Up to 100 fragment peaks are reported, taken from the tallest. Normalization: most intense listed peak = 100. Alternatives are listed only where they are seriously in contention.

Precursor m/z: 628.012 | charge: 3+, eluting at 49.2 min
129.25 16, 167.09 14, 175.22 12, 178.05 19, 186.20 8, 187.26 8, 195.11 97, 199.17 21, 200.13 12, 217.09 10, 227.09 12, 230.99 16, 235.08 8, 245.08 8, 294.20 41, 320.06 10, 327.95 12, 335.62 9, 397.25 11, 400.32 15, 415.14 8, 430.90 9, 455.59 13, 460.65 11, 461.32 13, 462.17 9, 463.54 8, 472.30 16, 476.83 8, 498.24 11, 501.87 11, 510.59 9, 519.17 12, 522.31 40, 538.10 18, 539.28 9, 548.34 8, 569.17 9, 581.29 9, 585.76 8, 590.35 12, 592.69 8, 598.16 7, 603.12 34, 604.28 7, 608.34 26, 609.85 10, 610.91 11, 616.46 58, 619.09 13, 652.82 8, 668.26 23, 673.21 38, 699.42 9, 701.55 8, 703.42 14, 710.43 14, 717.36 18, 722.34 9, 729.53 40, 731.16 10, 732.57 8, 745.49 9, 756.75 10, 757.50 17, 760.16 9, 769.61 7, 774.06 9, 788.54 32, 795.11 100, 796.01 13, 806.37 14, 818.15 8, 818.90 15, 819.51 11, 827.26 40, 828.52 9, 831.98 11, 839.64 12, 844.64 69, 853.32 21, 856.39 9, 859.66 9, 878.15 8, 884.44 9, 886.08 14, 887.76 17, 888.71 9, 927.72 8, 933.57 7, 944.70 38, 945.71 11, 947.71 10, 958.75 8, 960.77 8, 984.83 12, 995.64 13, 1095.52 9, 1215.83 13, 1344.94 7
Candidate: GHVMLEGDVGVGKTTLLR
Reliability: 99%
Molecular formula: C81H140N24O25S | Calculated monoisotopic mass: 1881.0142 Da | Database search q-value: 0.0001
Assigned peaks: 167.09 [a2], 175.22 [y1], 195.11 [b2], 294.20 [b3], 498.24 [b10²⁺], 522.31 [y10²⁺], 608.34 [y12²⁺], 673.21 [y13²⁺], 729.53 [y14²⁺], 732.57 [b15-H2O²⁺], 788.54 [y7], 795.11 [y15²⁺], 844.64 [y16²⁺], 887.76 [y8], 888.71 [y8 M+1], 944.70 [y9], 945.71 [y9 M+1], 995.64 [b10], 1215.83 [y12], 1344.94 [y13]

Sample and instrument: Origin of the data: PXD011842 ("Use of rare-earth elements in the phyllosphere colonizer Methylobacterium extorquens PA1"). The sample was prepared from Methylorubrum extorquens PA1. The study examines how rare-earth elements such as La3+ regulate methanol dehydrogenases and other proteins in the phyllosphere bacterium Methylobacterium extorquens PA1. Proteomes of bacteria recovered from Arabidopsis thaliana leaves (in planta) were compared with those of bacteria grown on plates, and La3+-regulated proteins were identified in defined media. Sample details: strain: PA1; material: bacterial cells. Proteins were subjected to digestion with trypsin. Instrument: Orbitrap Fusion, HCD. MS2 resolution: low (0.5 m/z tolerance).